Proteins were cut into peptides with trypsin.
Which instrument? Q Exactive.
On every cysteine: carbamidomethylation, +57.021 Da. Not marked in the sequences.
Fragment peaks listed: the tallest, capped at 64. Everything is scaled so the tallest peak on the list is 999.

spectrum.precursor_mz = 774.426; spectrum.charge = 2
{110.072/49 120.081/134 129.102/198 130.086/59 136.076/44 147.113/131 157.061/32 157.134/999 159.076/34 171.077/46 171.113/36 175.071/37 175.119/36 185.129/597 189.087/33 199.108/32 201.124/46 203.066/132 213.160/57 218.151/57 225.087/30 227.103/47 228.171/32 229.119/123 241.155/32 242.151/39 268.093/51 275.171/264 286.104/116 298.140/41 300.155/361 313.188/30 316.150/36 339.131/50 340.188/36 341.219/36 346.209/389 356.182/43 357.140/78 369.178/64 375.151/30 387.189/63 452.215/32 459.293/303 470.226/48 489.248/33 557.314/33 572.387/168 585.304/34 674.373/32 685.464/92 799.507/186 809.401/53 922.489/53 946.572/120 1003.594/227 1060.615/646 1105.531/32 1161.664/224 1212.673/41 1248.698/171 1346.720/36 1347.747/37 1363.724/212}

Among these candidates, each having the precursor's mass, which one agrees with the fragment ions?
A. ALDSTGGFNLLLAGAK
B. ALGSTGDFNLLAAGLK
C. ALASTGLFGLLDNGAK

Option A. The counts of b and y ions that match are 16 for A, 9 for B and 5 for C.

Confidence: 99%
Peaks accounted for: 157.13 (a2) | 1060.62 (y11) | 185.13 (b2) | 346.21 (y4) | 300.16 (b3) | 459.29 (y5) | 275.17 (y3) | 1003.59 (y10) | 1161.66 (y12) | 1363.72 (y14) | 129.10 (y1-H2O) | 799.51 (y8) | 1248.70 (y13) | 120.08 (F immonium) | 203.07 (int. DS) | 147.11 (y1) | 229.12 (int. LD) | 946.57 (y9) | 685.46 (y7) | 369.18 (b4-H2O) | 387.19 (b4) | 130.09 (y1-NH3) | 218.15 (y2) | 470.23 (b5-H2O) | 201.12 (y2-NH3) | 171.08 (int. ST-H2O) | 298.14 (int. LDS-H2O) | 242.15 (int. LAG) | 175.07 (int. DS-CO) | 316.15 (int. LDS) | 341.22 (int. NLL) | 159.08 (int. TG) | 189.09 (int. ST) | 313.19 (int. LAGA)